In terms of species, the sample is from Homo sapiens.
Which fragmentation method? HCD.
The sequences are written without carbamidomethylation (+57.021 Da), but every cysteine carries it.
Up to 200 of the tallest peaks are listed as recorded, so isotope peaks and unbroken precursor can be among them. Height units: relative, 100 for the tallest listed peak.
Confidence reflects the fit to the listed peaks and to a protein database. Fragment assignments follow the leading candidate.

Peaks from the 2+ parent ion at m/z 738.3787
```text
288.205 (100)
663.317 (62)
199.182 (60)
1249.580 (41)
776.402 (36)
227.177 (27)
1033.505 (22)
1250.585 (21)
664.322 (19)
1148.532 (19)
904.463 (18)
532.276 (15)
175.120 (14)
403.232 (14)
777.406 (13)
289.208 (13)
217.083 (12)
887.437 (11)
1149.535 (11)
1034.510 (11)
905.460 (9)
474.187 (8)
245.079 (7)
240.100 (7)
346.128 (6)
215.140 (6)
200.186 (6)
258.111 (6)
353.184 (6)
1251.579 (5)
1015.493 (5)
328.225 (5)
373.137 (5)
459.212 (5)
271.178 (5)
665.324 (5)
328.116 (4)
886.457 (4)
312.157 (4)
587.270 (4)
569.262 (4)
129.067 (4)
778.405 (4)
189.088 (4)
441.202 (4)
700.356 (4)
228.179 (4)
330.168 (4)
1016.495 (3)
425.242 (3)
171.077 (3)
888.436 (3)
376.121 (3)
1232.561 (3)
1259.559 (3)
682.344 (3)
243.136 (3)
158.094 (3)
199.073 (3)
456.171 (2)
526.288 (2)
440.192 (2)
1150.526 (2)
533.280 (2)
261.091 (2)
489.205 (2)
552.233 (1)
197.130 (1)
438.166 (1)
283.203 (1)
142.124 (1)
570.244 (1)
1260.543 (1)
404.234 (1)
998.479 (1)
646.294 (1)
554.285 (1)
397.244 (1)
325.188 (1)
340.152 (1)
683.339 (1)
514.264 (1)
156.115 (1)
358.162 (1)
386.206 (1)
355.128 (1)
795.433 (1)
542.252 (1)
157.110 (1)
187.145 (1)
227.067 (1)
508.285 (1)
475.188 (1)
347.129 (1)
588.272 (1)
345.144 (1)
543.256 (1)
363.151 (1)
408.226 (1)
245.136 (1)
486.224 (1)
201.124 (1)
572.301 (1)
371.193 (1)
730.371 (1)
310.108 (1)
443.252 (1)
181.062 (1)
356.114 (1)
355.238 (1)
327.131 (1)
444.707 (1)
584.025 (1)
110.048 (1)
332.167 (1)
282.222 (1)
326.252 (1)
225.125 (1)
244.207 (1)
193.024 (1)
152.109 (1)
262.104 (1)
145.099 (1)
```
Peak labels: y1 +R at 175.120, y2 +L at 288.205, y3 +D at 403.232, y4 +E at 532.276, y5 +M at 663.317, y6 +I at 776.402, y7 +Q at 904.463, y8 +E at 1033.505, y9 +D at 1148.532, y10 +T at 1249.580, b2 +LL at 227.177, b3 +T at 328.225, b4 +D at 443.252, b5 +E at 572.301, b6 +Q at 700.356, y1-H2O at 157.110, y1-NH3 at 158.094, y2-NH3 at 271.178, y3-NH3 at 386.206, y4-H2O at 514.264, y5-NH3 at 646.294, y7-H2O at 886.457, y7-NH3 at 887.437, y8-H2O at 1015.493, y10-NH3 at 1232.561, b4-H2O at 425.242, b5-H2O at 554.285, b6-H2O at 682.344, b7-H2O at 795.433, a2 at 199.182, internal LT-CO at 187.145, internal TD-CO at 189.088, internal LT-H2O at 197.130, internal TD-H2O at 199.073, internal LT at 215.140, internal TD at 217.083, internal DE-H2O at 227.067, internal EQ-H2O at 240.100, internal DE at 245.079, internal EQ at 258.111, internal ME at 261.091, internal LTD-H2O at 312.157, internal TDE-H2O at 328.116, internal LTD at 330.168, internal EDL-H2O at 340.152, internal TDE at 346.128, internal EQI-H2O at 353.184, internal DEQ-H2O at 355.128, internal EDL at 358.162, internal EQI at 371.193, internal DEQ at 373.137, internal MED at 376.121, internal LTDE at 459.212, internal TDEQ at 474.187, internal DEQI at 486.224, internal IMED at 489.205, a2 isotope at 200.186, b2 isotope at 228.179, y2 isotope at 289.208, internal TDE isotope at 347.129, y3 isotope at 404.234, internal TDEQ isotope at 475.188, y4 isotope at 533.280, y5 isotope at 664.322, y5 2nd isotope at 665.324, y6 isotope at 777.406, y6 2nd isotope at 778.405, y7-NH3 isotope at 888.436, y7 isotope at 905.460, y8-H2O isotope at 1016.495, y8 isotope at 1034.510, y9 isotope at 1149.535, y10 isotope at 1250.585, y10 2nd isotope at 1251.579
Shortlist:
1. LLTDEQIMEDLR [0.99]
Elemental formula: C62H106N16O23S
Calculated mass: 1474.7337 Da
Precursor mass error: +6.2 ppm
Intensity explained: 91%
Bond coverage: 10 of 11
Protein match: Sin3 histone deacetylase corepressor complex component SDS3 (SUDS3, Q9H7L9)
Protein's organism: Homo sapiens